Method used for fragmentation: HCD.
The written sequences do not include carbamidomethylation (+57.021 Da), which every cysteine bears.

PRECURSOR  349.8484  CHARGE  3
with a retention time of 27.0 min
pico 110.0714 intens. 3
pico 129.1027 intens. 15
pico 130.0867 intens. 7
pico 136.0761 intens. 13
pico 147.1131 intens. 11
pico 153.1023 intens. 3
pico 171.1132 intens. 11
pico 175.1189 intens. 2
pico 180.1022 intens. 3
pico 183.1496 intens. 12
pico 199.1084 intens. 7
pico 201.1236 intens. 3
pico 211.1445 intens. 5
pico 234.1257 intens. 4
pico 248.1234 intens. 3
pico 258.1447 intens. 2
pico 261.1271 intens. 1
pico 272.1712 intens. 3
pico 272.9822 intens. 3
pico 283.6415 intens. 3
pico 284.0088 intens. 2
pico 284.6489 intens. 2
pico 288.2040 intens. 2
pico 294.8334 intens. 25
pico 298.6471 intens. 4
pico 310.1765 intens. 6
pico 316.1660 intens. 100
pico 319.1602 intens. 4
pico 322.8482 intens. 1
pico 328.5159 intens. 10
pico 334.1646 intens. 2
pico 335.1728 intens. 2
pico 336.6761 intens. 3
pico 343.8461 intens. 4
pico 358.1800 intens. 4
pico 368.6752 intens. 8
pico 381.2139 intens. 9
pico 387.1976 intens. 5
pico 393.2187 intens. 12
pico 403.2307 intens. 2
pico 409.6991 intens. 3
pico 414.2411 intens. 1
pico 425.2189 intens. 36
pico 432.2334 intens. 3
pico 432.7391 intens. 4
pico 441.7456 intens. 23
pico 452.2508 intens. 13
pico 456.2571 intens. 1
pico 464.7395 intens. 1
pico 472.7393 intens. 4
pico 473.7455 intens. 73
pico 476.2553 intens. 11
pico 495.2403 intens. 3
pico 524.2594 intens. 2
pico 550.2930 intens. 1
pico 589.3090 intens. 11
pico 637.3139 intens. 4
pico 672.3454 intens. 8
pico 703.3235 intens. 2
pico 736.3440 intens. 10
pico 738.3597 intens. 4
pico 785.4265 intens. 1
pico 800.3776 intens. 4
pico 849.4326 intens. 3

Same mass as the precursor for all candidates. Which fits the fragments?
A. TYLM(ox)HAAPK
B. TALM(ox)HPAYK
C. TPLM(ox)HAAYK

TPLM(ox)HAAYK, option C.

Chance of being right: 99%
Interpreted peaks:
- y8+++, 316.1660
- y8++, 473.7455
- y7++, 425.2189
- y8-CH4SO++, 441.7456
- y1-H2O, 129.1027
- immonium Y, 136.0761
- y4, 452.2508
- y7-CH4SO++, 393.2187
- PL-CO internal, 183.1496
- a2, 171.1132
- y1, 147.1131
- y5, 589.3090
- p-CH4SO+++, 328.5159
- y6, 736.3440
- y3, 381.2139
- y6-CH4SO, 672.3454
- y6++, 368.6752
- b2, 199.1084
- y1-NH3, 130.0867
- y2, 310.1765
- PL internal, 211.1445
- p-H2O+++, 343.8461
- b5++, 298.6471
- PLM(ox)HAA internal, 637.3139
- PLM(ox) internal, 358.1800
- b7, 738.3597
- immonium H, 110.0714
- y7, 849.4326
- y6-CH4SO++, 336.6761
- PLM(ox)H internal, 495.2403
- b6++, 334.1646
- y7-CH4SO, 785.4265
- LM(ox) internal, 261.1271